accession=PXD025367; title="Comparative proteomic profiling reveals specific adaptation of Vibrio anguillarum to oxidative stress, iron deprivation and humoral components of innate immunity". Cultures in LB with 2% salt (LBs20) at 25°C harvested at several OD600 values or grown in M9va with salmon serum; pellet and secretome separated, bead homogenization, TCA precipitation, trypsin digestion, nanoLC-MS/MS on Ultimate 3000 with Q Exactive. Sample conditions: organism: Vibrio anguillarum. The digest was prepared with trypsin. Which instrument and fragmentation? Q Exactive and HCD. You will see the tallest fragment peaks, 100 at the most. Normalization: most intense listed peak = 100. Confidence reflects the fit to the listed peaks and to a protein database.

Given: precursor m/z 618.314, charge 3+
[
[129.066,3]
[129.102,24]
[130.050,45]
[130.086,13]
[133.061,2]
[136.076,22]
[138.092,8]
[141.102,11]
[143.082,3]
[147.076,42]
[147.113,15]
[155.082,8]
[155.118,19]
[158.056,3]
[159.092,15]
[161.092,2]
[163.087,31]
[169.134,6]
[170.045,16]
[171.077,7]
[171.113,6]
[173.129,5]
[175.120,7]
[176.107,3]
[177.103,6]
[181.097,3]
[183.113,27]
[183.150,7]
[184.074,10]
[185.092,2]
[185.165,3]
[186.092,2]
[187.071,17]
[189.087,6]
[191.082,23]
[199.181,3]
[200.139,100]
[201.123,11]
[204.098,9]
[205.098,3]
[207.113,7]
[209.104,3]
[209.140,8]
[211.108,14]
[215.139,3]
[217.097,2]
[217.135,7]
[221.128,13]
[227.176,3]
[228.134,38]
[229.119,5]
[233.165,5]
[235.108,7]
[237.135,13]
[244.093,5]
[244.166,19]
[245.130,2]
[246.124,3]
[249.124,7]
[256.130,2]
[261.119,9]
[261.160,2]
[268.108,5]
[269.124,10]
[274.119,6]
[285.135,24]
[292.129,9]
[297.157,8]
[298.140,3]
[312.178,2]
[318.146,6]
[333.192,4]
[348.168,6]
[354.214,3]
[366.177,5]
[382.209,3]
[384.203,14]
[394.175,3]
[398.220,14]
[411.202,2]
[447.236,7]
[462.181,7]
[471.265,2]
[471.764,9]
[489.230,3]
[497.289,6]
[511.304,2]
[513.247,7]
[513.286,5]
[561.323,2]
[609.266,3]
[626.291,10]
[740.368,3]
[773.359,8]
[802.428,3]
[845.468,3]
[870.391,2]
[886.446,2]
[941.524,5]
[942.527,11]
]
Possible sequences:
1. NLSTFSGFLLFHVEGGQ, 0.99
Mods: none
Elemental formula: C86H125N21O25
Theoretical neutral mass: 1851.9155 Da
Cleavages seen: 8 of 16
Precursor neutral mass: 1851.920 Da
Fragment annotation:
y1-18 129.066
y1-17 130.050
y1 147.076
y2-17 187.071
a2 200.139
y2 204.098
b2-17 211.108
b2 228.134
y3-17 244.093
y3 261.119
int(FSG-18) 274.119
int(FSG) 292.129
b3-18 297.157
b3-17 298.140
int(HVE-18) 348.168
int(HVE) 366.177
int(FHV) 384.203
int(LFH) 398.220
y5 489.230
int(LFHV) 497.289
int(LLFH) 511.304
int(FHVE) 513.247
y6-17 609.266
y6 626.291
y7 773.359
y8 886.446